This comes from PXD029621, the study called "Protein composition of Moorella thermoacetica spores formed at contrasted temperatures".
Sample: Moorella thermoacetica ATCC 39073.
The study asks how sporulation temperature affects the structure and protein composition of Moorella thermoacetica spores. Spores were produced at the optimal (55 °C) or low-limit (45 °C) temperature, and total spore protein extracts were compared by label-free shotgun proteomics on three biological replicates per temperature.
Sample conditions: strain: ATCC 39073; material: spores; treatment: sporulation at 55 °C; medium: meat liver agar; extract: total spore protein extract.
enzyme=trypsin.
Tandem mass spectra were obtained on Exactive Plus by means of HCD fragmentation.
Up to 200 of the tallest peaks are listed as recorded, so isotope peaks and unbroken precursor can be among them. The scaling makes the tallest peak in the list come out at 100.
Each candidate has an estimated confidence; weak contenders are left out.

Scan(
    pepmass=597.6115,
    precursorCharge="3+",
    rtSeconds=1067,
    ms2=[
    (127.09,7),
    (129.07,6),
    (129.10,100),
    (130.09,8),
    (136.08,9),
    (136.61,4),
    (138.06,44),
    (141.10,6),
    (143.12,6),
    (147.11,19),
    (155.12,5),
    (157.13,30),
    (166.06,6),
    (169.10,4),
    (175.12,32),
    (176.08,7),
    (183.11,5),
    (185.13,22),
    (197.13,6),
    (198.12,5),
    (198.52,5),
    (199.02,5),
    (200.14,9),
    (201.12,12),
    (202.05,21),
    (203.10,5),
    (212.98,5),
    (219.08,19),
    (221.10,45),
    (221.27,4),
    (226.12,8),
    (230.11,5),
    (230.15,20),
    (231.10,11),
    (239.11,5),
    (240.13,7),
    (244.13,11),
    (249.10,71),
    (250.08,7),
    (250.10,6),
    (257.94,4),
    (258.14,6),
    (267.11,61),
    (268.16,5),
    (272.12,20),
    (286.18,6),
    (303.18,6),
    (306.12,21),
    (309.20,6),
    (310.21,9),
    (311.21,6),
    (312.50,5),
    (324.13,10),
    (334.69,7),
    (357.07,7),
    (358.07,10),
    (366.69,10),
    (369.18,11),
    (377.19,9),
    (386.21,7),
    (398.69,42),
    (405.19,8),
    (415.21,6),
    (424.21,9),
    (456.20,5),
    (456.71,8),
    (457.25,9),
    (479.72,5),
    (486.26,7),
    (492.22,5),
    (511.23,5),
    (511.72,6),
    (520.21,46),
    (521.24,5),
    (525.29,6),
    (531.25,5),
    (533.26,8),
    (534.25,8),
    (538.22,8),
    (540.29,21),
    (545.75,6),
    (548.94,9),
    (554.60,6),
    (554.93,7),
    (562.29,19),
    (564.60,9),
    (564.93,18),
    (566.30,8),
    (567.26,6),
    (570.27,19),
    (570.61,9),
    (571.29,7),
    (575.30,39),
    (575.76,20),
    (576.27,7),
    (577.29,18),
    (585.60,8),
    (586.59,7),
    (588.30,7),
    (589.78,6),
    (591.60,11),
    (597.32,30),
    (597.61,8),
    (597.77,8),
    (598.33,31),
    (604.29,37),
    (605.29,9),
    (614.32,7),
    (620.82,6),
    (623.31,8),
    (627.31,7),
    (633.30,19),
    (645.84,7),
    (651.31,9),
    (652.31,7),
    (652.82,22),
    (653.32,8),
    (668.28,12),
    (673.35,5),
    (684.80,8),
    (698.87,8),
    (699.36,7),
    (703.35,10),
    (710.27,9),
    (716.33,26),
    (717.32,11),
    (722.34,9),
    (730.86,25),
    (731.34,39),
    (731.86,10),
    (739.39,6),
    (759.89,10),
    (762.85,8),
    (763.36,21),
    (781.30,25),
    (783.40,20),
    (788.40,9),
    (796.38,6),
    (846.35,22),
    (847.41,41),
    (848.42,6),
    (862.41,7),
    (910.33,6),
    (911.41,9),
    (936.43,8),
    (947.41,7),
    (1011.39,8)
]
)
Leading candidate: EHGVDLTQDKM[+15.9949]AM[+15.9949]QR (0.99)
PTMs: oxidation on M11 and oxidation on M13 | Formula: C71H119N23O27S2 | Precursor error: +2.2 ppm | Intensity explained: 32% | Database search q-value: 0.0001 | Source protein: Chaperone protein DnaK (dnaK, Q2RKX4) | Measured neutral mass: 1789.813 Da | Residues the ladder does not order: E1-H2, V4-D5, T7-Q8, M11-M13
Annotated peaks:
- b2-H2O, 249.10
- b2, 267.11
- b5-H2O, 520.21
- y6++, 398.69
- y7-CH4SO, 847.41
- y5-CH4SO, 604.29
- y1, 175.12
- y13-CH4SO++, 730.86
- b3-H2O, 306.12
- internal GVD, 272.12
- b6-H2O, 633.30
- y5, 668.28
- parent-H2O+++, 591.60
- b3, 324.13
- y6-CH4SO++, 366.69
- y7-CH4SO++, 424.21
- b6, 651.31
- y5-CH4SO 13C, 605.29
- y4-CH4SO, 457.25
- y7, 911.41
- parent+++, 597.61
- b5, 538.22
- b4-H2O, 405.19
- y13++, 762.85
- a6, 623.31
- b6 13C, 652.31
- parent-CH4SO+++, 576.27
- b8-H2O, 862.41
- y3-CH4SO, 386.21
- b2-H2O 13C, 250.10
- y7-CH4SO 13C, 848.42
- y6, 796.38
- y8-NH3++, 511.72
- y2, 303.18
- y8-H2O++, 511.23
- y7++, 456.20
- a2, 239.11